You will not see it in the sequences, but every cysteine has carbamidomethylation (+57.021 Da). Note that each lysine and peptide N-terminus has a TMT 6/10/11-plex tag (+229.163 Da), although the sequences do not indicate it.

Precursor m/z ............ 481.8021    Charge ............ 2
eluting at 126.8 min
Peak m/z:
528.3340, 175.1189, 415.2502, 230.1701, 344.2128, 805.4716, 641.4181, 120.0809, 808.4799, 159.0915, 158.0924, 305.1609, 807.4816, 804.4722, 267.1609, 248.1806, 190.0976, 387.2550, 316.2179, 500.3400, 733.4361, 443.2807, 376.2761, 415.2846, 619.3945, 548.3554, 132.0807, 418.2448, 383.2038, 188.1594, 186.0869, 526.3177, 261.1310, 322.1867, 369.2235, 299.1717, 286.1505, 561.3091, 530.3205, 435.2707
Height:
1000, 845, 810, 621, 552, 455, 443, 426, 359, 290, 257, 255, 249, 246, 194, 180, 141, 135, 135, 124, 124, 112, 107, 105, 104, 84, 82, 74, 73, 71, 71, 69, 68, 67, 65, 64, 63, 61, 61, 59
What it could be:
#1 GLAGLFR - 0.85
#2 anything else - 0.15
Modified residues: only the fixed ones | Bonds covered: 3 of 6 | Neutral mass: 961.590 Da
Peaks accounted for: {"120.0809": "imm F", "158.0924": "y(1)-NH3", "175.1189": "y(1)", "230.1701": "cleaved tag", "305.1609": "y(2)-NH3", "322.1867": "y(2)", "418.2448": "y(3)-NH3", "435.2707": "y(3)", "500.3400": "a(4)", "528.3340": "b(4)", "641.4181": "b(5)"}

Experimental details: The sample was obtained from Homo sapiens. Conditions of this sample: material: lung tissue; clinical group: never-smoker lung adenocarcinoma without EGFR or ALK alteration; extract: tryptic peptides, high-pH reversed-phase fraction, global proteome; fraction: 13. Protease for the digest: trypsin. Fragmentation was carried out by HCD, with Q Exactive as the instrument.